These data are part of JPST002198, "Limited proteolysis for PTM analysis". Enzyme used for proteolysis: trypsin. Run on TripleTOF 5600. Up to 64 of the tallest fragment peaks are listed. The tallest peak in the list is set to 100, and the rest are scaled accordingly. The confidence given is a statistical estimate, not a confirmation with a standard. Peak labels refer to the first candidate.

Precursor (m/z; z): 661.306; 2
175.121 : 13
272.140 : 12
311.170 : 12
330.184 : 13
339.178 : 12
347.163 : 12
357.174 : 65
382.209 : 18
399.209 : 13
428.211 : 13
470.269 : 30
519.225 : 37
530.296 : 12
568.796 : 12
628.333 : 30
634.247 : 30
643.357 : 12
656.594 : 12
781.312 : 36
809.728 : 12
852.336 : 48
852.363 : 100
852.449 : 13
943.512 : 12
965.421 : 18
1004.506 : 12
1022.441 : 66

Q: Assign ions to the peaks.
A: y1 (175.121), y2-H2O (272.140), y3 (347.163), b4 (357.174), b5 (470.269), y5 (519.225), y6 (634.247), y7 (781.312), y8 (852.336), y9 (965.421), y10 (1022.441)

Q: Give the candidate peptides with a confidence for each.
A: ADLGIAFDGDGDR
Certainty: 0.99
Other candidates: nothing close

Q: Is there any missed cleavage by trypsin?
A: No, none.

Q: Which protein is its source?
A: Phosphoglucosamine mutase (glmM, Q8X9L2, Escherichia coli), residues 234 to 246.

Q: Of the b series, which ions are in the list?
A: b4 and b5.

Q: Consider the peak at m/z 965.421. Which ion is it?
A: Assignment for m/z 965.421: y9, i.e. the last 9 residues (IAFDGDGDR), charge 1+.